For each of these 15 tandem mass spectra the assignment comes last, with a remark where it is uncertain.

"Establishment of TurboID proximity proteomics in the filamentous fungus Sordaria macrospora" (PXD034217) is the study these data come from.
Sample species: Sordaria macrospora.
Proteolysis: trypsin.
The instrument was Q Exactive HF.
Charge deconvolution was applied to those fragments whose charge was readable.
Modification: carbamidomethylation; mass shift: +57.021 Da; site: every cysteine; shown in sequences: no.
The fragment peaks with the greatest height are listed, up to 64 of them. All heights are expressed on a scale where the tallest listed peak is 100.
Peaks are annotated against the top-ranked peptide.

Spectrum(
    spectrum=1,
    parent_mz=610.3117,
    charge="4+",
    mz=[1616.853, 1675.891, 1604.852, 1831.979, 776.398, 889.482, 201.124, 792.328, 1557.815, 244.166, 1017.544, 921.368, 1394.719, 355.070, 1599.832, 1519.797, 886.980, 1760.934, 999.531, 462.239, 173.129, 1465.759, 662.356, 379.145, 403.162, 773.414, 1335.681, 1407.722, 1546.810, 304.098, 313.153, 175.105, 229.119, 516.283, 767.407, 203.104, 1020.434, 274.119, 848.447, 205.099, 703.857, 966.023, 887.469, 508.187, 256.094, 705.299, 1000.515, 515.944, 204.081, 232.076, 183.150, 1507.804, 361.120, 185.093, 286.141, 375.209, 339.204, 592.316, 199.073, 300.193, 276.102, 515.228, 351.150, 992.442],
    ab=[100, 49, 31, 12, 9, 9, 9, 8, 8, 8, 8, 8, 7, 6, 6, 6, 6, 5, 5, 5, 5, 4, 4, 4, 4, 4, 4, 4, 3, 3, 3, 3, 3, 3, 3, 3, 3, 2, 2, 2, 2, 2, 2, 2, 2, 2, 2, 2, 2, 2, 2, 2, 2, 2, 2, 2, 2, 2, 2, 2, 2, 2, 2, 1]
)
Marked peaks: nothing assigned
Peptide: no confident match

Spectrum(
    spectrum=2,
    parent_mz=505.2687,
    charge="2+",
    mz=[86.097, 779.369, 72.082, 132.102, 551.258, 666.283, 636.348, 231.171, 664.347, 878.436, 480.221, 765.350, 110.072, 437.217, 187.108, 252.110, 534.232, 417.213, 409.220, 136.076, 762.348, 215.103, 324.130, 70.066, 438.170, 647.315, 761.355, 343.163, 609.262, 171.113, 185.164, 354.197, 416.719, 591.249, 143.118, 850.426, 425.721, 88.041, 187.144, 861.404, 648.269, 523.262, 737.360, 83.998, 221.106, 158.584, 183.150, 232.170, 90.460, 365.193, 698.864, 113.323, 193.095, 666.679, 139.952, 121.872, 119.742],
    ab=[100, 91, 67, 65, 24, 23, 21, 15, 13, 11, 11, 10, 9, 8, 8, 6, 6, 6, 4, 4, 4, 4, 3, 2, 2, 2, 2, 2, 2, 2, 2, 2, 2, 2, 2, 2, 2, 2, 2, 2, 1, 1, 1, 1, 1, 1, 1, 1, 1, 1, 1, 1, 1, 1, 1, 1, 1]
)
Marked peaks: nothing assigned
Peptide: no confident match

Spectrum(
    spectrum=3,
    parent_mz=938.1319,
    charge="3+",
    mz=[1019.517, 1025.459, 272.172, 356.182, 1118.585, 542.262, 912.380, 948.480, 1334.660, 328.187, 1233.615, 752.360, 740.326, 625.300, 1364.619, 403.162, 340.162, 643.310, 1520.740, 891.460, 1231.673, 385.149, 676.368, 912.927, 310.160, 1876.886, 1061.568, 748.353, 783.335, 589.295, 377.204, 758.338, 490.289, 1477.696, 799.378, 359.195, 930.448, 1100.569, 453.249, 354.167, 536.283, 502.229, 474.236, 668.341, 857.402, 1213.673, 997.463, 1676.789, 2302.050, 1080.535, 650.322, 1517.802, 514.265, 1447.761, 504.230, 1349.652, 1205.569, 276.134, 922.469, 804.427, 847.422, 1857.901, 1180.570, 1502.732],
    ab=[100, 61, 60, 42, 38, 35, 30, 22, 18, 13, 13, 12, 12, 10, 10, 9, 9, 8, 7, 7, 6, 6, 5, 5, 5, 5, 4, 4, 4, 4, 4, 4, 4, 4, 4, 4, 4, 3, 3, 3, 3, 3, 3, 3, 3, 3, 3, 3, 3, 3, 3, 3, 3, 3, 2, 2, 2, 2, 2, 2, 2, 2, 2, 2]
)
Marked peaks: nothing assigned
Peptide: none found

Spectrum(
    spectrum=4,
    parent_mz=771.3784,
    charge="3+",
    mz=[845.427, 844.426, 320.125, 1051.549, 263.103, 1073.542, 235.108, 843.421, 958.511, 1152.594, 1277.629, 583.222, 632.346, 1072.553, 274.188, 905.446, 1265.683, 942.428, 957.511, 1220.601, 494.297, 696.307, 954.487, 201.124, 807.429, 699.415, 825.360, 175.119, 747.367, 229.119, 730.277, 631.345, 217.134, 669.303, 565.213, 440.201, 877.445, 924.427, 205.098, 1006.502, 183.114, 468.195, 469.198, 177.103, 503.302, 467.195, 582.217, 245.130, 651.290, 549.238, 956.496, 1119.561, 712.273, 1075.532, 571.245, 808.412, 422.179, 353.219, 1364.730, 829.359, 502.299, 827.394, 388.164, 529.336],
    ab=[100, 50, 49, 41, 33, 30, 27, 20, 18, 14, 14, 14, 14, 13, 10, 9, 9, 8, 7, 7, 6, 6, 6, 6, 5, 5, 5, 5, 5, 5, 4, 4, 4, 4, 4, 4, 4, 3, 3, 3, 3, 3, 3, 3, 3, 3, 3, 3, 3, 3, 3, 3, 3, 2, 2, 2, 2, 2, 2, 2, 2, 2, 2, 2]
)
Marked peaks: nothing assigned
Peptide: not identified

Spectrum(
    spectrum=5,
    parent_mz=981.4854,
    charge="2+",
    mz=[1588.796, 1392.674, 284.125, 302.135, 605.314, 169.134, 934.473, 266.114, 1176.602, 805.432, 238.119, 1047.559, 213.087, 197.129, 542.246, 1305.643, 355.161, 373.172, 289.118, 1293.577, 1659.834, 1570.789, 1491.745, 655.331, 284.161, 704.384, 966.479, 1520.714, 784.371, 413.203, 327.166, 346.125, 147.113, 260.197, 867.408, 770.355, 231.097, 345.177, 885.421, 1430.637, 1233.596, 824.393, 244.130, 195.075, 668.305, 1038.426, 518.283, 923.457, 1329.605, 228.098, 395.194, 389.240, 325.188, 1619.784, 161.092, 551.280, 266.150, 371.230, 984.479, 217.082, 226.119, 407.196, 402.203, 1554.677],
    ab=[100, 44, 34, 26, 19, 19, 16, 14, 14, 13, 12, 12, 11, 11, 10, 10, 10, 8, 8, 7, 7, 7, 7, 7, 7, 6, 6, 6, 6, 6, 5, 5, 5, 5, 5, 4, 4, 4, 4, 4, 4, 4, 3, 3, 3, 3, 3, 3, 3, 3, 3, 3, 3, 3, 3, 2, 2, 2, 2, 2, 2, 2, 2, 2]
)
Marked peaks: 147.113 y1; 260.197 y2; 389.240 y3; 518.283 y4; 605.314 y5; 704.384 y6; 805.432 y7; 934.473 y8; 1047.559 y9; 1176.602 y10; 1305.643 y11; 1392.674 y12; 1491.745 y13; 1588.796 y14; 1659.834 y15; 231.097 b2; 302.135 b3; 373.172 b4; 371.230 y3-H2O; 1570.789 y14-H2O; 213.087 b2-H2O; 284.125 b3-H2O; 355.161 b4-H2O; 551.280 b6-H2O; 345.177 a4; 169.134 internal-PV-CO; 197.129 internal-PV; 217.082 internal-SE; 226.119 internal-TAA-H2O; 244.130 internal-TAA; 266.150 internal-PVS-H2O; 284.161 internal-PVS; 346.125 internal-SEE; 413.203 internal-PVSE; 542.246 internal-PVSEE; 655.331 internal-PVSEEI
Peptide: ETAAPVSEEIETVSEEIK picked at isotope +1 (good, 90%)

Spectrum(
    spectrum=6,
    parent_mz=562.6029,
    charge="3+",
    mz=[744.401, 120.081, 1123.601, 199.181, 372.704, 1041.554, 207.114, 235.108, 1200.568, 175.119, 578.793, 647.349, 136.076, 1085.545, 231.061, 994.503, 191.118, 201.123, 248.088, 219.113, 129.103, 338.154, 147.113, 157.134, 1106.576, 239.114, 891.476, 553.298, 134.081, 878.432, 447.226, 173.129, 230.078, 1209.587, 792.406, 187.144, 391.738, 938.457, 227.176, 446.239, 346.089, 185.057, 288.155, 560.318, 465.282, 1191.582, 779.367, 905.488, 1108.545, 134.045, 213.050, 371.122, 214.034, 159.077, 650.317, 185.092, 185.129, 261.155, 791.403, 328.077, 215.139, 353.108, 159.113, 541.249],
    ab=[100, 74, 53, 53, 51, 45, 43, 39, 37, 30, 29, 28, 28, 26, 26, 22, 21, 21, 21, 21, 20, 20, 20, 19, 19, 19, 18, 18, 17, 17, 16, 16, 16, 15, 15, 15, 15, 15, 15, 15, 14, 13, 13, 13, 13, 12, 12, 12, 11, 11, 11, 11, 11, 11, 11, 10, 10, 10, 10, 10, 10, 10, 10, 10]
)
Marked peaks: nothing assigned
Peptide: not identified

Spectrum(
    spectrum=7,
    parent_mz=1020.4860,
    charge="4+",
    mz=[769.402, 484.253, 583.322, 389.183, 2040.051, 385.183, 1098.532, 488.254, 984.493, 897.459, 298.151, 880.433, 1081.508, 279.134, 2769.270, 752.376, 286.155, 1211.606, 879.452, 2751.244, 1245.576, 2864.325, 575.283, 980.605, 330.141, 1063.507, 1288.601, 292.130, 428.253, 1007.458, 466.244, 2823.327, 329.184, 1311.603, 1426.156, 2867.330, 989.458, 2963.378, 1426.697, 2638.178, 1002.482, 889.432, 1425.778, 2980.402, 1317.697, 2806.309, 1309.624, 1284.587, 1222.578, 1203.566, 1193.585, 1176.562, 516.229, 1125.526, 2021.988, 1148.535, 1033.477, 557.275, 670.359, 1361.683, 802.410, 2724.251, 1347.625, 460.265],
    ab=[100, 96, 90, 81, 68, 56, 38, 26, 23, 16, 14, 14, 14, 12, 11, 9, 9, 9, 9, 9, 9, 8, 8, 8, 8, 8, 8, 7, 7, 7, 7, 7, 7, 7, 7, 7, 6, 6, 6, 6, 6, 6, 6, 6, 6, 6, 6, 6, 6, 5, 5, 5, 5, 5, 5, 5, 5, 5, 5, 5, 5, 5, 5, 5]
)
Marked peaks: nothing assigned
Peptide: unidentified

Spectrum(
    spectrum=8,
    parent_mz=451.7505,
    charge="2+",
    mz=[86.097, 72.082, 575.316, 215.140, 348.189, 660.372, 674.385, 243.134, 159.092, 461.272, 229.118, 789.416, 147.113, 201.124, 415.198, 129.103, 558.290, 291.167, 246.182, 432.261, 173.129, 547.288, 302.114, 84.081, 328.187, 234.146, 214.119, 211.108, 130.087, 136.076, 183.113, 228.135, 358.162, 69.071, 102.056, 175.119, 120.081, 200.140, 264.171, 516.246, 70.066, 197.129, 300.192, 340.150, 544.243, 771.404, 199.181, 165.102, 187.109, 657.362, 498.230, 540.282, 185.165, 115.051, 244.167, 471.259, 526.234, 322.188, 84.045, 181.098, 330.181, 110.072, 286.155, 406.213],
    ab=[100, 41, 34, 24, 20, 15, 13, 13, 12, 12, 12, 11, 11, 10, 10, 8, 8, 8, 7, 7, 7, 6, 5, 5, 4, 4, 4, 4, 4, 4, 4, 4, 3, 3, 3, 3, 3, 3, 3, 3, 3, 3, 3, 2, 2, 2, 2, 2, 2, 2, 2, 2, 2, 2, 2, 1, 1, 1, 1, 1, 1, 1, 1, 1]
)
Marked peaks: 147.113 y1; 246.182 y2; 432.261 y3; 547.288 y4; 660.372 y5; 789.416 y6; 243.134 b2; 129.103 y1-H2O; 130.087 y1-NH3; 771.404 y6-H2O; 215.140 a2; 201.124 internal-ID-CO; 229.118 internal-ID; 286.155 internal-WV; 302.114 internal-DW; 340.150 internal-EID-H2O; 358.162 internal-EID; 415.198 internal-IDW; 544.243 internal-EIDW; 72.082 Imm-V; 84.045 Imm-E-H2O; 84.081 Imm-K-NH3; 86.097 Imm-L/I; 102.056 Imm-E; 159.092 Imm-W
Peptide: IEIDWVK (good, 95%)

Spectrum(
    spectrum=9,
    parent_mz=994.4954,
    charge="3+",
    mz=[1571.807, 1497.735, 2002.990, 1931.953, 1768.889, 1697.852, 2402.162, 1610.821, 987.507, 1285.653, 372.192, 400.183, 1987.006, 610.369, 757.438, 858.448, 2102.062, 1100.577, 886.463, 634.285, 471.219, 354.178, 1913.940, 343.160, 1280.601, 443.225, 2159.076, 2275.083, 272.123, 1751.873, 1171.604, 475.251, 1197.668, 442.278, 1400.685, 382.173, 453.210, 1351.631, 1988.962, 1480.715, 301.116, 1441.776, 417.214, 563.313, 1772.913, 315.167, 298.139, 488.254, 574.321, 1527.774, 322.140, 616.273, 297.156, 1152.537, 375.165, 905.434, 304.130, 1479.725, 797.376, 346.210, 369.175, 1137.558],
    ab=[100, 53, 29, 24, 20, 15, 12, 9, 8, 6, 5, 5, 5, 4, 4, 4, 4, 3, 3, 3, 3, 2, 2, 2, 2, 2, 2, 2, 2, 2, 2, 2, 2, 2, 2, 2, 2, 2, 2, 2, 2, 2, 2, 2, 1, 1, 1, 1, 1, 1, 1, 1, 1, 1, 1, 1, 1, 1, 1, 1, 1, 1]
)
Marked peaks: nothing assigned
Peptide: no reliable match

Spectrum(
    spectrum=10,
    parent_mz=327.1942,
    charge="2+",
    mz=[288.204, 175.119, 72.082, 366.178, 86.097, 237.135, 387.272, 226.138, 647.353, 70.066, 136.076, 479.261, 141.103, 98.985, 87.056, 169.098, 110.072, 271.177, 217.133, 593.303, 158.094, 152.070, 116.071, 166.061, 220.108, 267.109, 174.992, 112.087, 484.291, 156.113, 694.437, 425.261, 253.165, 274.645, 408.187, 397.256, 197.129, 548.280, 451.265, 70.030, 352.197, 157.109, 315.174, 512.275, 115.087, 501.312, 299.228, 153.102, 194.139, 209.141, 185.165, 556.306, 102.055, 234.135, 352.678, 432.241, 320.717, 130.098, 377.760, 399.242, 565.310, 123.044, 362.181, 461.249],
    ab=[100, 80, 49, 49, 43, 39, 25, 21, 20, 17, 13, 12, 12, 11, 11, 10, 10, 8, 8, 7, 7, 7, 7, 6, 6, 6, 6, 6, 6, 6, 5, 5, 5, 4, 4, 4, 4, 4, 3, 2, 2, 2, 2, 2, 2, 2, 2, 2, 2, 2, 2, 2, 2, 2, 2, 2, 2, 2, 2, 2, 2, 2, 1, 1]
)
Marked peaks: nothing assigned
Peptide: not identified

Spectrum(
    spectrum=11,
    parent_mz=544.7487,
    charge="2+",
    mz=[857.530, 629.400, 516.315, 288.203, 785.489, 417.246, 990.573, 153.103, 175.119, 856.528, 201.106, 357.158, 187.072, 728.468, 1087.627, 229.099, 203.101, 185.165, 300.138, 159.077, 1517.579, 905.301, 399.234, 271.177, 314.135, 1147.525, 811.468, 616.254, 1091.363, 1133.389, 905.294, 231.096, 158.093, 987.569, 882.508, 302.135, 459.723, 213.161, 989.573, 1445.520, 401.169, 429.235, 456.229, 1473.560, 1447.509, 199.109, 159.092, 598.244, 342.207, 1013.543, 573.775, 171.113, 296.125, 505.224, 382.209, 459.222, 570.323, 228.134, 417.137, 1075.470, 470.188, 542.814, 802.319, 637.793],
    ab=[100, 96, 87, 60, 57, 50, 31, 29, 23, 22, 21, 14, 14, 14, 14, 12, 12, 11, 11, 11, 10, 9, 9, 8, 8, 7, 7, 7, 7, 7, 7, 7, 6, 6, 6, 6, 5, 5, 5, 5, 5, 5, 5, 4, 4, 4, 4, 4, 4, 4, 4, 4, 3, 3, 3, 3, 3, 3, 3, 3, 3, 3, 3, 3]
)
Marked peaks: nothing assigned
Peptide: unknown

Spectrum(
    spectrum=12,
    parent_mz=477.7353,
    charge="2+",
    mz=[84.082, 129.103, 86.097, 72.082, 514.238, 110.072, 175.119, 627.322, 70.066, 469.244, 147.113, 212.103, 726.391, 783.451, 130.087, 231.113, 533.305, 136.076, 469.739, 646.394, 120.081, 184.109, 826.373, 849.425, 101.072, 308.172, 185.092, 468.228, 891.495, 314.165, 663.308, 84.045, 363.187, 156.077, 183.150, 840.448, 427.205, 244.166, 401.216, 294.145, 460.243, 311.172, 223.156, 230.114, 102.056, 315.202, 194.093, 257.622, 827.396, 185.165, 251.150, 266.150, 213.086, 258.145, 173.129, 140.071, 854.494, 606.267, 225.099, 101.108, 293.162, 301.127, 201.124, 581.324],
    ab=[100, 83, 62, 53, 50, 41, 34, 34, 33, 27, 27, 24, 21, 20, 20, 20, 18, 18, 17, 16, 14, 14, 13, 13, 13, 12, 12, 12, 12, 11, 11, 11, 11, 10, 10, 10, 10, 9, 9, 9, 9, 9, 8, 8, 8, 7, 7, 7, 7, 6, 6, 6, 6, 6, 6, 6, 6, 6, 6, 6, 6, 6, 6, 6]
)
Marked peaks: 147.113 y1; 363.187 y3; 663.308 y5; 826.373 y6; 129.103 y1-H2O; 130.087 y1-NH3; 258.145 y2-H2O; 101.108 a1; 84.045 Imm-E-H2O; 84.082 Imm-K-NH3; 102.056 Imm-E; 136.076 Imm-Y
Peptide: KYNWSEK (fair, 80%)

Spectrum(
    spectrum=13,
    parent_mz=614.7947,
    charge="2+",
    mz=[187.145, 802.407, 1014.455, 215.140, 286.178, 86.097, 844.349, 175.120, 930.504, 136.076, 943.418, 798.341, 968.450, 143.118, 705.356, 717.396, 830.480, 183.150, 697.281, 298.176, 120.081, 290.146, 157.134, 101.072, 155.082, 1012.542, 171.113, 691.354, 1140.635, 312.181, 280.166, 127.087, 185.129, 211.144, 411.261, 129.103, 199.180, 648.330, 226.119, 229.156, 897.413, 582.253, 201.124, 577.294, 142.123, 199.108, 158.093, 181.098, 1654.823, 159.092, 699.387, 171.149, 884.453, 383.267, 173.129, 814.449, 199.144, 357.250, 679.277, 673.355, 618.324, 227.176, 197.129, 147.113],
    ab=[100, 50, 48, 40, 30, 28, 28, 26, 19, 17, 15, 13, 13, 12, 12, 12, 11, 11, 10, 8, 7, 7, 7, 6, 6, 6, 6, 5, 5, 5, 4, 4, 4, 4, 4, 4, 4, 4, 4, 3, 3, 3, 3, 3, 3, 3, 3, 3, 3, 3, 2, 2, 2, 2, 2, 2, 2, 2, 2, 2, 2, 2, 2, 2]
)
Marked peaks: nothing assigned
Peptide: unidentified

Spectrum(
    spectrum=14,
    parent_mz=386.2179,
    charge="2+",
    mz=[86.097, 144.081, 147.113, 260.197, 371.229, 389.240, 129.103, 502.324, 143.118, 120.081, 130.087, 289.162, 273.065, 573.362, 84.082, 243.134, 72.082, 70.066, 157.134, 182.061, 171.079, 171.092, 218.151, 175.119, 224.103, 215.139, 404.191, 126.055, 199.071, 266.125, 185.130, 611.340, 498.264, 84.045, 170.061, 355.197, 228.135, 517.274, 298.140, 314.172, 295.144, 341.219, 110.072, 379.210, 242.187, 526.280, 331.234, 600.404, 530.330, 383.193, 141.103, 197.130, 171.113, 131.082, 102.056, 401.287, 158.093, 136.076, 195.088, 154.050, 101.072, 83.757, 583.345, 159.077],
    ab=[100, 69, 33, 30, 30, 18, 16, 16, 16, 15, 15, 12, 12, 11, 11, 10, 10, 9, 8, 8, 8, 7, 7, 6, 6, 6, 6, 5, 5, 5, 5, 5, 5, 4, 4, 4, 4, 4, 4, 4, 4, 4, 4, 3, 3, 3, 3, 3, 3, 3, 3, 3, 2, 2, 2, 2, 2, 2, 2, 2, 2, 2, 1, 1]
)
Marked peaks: 147.113 y1; 260.197 y2; 389.240 y3; 502.324 y4; 573.362 y5; 199.071 b2; 383.193 b4; 129.103 y1-H2O; 130.087 y1-NH3; 242.187 y2-H2O; 371.229 y3-H2O; 84.045 a1; 171.079 a2; 355.197 a4; 131.082 internal-SA-CO; 157.134 internal-AL-CO; 159.077 internal-SA; 185.130 internal-AL; 215.139 internal-LE-CO; 243.134 internal-LE; 314.172 internal-ALE; 84.082 Imm-K-NH3; 86.097 Imm-L/I; 101.072 Imm-Q; 102.056 Imm-E
Peptide: (pyro)-QSALELK (fair, 70%)

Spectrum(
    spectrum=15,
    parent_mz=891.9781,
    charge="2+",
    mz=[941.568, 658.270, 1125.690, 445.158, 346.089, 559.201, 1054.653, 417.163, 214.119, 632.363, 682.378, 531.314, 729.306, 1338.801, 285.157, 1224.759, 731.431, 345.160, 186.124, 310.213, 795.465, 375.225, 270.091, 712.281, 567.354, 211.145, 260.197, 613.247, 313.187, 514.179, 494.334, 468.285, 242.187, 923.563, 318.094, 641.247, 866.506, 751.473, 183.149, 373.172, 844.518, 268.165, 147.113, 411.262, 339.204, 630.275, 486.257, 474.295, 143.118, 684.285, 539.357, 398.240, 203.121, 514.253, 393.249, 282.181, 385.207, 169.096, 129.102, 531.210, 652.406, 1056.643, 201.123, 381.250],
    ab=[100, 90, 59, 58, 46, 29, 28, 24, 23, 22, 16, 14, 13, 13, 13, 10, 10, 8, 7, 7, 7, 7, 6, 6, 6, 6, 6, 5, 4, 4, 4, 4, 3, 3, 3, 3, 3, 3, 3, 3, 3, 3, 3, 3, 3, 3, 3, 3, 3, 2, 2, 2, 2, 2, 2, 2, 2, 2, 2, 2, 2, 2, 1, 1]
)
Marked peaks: nothing assigned
Peptide: unidentified